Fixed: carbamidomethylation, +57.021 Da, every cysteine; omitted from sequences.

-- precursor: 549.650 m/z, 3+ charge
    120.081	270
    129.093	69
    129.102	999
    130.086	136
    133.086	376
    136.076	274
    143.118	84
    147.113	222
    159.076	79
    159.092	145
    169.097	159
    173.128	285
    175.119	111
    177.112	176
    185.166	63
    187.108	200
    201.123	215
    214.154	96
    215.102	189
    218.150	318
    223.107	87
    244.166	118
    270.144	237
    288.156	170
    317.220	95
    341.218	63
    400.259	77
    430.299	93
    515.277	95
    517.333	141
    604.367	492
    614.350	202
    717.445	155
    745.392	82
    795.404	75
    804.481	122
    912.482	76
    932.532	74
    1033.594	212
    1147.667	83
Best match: VDGTKLTGASLSSLVAK 0.99
Calculated mass: 1645.9251 Da
Explained intensity: 61%
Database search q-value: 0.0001
Observed mass: 1645.928 Da
Residues the ladder does not order: V1-D2, G3-L6, G8-A9
Fragment ions:
* 129.102 = y1-H2O+
* 130.086 = y1-NH3+
* 147.113 = y1+
* 159.076 = internal GT
* 187.108 = a2+
* 201.123 = y2-NH3+
* 215.102 = b2+
* 218.150 = y2+
* 270.144 = internal SLS-H2O
* 288.156 = internal SLS
* 317.220 = y3+
* 430.299 = y4+
* 517.333 = y5+
* 604.367 = y6+
* 614.350 = b6+
* 717.445 = y7+
* 804.481 = y8+
* 912.482 = b10-H2O+
* 932.532 = y10+
* 1033.594 = y11+

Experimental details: The proteins underwent trypsin digestion. How were the spectra acquired? On Q Exactive, using HCD.